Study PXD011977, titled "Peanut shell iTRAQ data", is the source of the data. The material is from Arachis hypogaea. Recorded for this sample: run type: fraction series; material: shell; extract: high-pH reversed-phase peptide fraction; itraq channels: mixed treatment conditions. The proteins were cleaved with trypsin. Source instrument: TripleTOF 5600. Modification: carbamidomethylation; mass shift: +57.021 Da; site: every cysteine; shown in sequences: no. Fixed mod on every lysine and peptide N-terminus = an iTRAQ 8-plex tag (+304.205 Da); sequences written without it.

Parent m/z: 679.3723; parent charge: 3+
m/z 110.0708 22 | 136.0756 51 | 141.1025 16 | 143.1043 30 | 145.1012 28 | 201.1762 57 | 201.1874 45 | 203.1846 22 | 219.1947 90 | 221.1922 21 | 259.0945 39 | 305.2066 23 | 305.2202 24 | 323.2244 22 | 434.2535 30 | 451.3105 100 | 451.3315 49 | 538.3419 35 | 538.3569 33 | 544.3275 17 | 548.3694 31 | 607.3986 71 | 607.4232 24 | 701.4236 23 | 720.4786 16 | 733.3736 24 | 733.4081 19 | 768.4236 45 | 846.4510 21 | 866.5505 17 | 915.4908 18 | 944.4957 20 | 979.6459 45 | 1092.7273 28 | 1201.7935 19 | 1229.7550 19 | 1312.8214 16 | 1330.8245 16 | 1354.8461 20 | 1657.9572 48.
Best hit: FTSQFSEGQLGVK, 0.90
Mods: only the fixed ones | Molecular formula: C78[13C]14H146N22[15N]2O27 | Intensity explained: 21% | Observed mass: 2035.095 Da | Order not fixed by the main ion series: F1-Q4, S6-Q9, G11-V12
Fragment matches: 451.3105 [y1] | 607.3986 [y3] | 720.4786 [y4] | 768.4236 [b4] | 915.4908 [b5] | 305.2066 [intact tag]